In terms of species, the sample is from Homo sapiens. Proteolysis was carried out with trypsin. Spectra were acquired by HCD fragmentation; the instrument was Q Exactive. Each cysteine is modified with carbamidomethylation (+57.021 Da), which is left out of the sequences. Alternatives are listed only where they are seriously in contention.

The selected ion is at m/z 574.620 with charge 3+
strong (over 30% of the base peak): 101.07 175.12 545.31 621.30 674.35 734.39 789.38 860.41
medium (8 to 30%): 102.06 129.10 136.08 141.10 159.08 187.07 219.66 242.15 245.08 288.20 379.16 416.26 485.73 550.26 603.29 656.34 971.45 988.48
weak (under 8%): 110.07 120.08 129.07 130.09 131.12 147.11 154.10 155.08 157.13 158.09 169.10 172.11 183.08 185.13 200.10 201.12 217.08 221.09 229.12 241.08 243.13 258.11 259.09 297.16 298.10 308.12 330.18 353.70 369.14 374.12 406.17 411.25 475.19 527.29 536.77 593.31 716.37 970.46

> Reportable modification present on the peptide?
Yes, a diglycine remnant of ubiquitin on K1.

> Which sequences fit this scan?
K(gg)SGYAIQADEEQLR (prob. 0.99)

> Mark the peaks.
ion	m/z
b5	621.30
y7	860.41
Q immonium	101.07
y6	789.38
y5	674.35
y1	175.12
y4	545.31
b6	734.39
y8-H2O++	485.73
y3	416.26
y8-NH3	971.45
y8	988.48
internal IQ	242.15
Y immonium	136.08
y2	288.20
b4	550.26
b5-H2O	603.29
y5-H2O	656.34
internal DE	245.08
internal AD-CO	159.08
E immonium	102.06
internal SGYA	379.16
internal AD	187.07
a5	593.31
internal AI	185.13
internal AI-CO	157.13
internal EE	259.09
y1-NH3	158.09
b2	330.18
internal SGY	308.12
b6-H2O	716.37
y4-H2O	527.29
internal QA-CO	172.11
y8-H2O	970.46
internal QA	200.10
internal DE-CO	217.08
internal GY	221.09
internal EQ	258.11
internal DEE	374.12
internal EE-H2O	241.08

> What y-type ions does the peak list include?
y1, y2, y3, y4, y5, y6, y7 and y8.

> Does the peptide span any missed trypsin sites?
The peptide contains none.

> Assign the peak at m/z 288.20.
The identity of the m/z 288.20 peak is y2: the last 2 residues (LR), charge 1+.

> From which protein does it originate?
Nucleoporin p54 (NUP54, Q7Z3B4), residues 398 to 411.